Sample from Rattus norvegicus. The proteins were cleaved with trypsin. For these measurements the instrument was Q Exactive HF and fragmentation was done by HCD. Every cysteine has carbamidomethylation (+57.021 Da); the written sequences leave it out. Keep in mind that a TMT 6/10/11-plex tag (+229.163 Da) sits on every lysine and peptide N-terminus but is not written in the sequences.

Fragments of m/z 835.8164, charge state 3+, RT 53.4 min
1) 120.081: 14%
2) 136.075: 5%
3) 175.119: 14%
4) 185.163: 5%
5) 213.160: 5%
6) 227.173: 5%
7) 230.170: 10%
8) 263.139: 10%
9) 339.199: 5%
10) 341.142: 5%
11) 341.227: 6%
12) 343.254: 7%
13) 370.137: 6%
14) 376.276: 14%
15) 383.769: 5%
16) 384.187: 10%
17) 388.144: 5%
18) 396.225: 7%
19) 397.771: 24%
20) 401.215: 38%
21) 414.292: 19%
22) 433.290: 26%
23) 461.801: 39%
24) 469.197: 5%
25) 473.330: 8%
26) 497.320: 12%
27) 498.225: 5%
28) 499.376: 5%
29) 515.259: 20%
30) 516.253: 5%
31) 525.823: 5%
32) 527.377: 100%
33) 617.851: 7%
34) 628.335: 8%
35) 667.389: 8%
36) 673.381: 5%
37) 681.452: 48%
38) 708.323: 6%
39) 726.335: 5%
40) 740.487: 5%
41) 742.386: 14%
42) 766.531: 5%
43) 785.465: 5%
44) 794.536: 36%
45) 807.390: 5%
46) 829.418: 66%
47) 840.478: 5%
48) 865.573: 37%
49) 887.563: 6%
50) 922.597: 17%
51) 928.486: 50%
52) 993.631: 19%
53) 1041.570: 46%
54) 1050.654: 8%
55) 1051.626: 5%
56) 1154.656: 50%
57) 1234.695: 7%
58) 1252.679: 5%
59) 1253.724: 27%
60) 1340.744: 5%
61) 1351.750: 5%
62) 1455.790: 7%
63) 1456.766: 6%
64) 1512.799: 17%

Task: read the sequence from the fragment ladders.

Precursor m/z = 835.8164, charge = 3+, neutral mass = 2504.427 Da.

y ladder (C-terminus first), start = water + proton (19.018):
y1 175.119: +156.101 = R
y3 401.215: +226.096 = possibly E + P
y4 515.259: +114.044 = N
y6 742.386: +227.127 = possibly A + R, or L/I + N, or Q + V
y7 829.418: +87.032 = S
y8 928.486: +99.068 = V
y9 1041.570: +113.084 = L/I
y10 1154.656: +113.086 = L/I
y11 1253.724: +99.068 = V
y13 1455.790: +202.066 = possibly A + M, or D + S
y14 1512.799: +57.009 = G
Taking the last y ion from MH+ leaves 992.64 = a gap (residues unknown)

b ladder, starting at 1.007 for a proton, read from the N-terminus:
b1 343.254: +342.247 = L/I with the terminal +229.16
b2 414.292: +71.038 = A
b3 527.377: +113.085 = L/I
b5 681.452: +154.075 = possibly G + P
b6 794.536: +113.084 = L/I
b7 865.573: +71.037 = A
b8 922.597: +57.024 = G
b9 993.631: +71.034 = A
b10 1050.654: +57.023 = G

The steps fix LAL{154.075}LAGAG{202.066}VLLVS{227.127}N{226.096}R, where a mass stands for residues that they leave open. Leu and Ile weigh the same, so both are written L.

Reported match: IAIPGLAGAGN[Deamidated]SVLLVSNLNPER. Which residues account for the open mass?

- PG: calculated 154.074, observed 154.075
- N[Deamidated]S: calculated 202.059, observed 202.066
- NL: calculated 227.127, observed 227.127
- PE: calculated 226.095, observed 226.096
Its calculated mass is 2504.417 Da, and the precursor gives 2504.427.

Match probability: 98%
What each peak is: 527.377 (b3); 829.418 (y7); 928.486 (y8); 1154.656 (y10); 681.452 (b5); 1041.570 (y9); 401.215 (y3); 865.573 (b7); 794.536 (b6); 1253.724 (y11); 515.259 (y4); 414.292 (b2); 993.631 (b9); 1512.799 (y14); 922.597 (b8); 175.119 (y1); 742.386 (y6); 230.170 (intact tag); 384.187 (y3-17); 1050.654 (b10); 396.225 (int(PGLAG)); 1455.790 (y13); 343.254 (b1); 1234.695 (b12-18); 213.160 (int(VL)); 185.163 (int(VL-28))